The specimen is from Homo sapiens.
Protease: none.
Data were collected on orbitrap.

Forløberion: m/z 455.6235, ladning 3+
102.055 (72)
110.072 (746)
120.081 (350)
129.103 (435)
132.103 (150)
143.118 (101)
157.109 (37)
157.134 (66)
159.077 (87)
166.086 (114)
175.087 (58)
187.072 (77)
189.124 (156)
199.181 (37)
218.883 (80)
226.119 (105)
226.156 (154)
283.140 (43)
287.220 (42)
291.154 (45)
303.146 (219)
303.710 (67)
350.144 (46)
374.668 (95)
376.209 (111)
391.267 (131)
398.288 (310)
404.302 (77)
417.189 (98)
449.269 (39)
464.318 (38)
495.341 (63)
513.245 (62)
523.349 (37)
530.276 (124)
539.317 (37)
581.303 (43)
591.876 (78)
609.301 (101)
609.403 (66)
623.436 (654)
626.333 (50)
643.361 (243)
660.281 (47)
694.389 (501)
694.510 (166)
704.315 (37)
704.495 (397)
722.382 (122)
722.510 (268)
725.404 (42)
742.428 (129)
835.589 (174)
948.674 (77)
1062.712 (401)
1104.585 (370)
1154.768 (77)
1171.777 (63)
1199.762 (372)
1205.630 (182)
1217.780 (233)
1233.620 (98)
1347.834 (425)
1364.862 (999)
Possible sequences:
  RLKPKVLLNHF (confidence 99%)
Precursor error: +2.5 ppm
Explained intensity: 59%
Source protein: Integrator complex subunit 1 (INTS1, Q8N201)
Location: 413-423
Protein's organism: Homo sapiens
Identified fragments:
110.072,Imm-H
120.081,Imm-F
166.086,y1
226.156,int KP
303.146,y2
303.710,b5-17^2+
398.288,b3
417.189,y3
495.341,b4
513.245,y4-17
523.349,b9-17^2+
530.276,y4
591.876,b10-17^2+
623.436,b5
626.333,y5-17
643.361,y5
694.510,a6
704.495,b6-18
722.510,b6
725.404,y6-17
742.428,y6
835.589,b7
948.674,b8
1062.712,b9
1171.777,a10
1199.762,b10
1364.862,precursor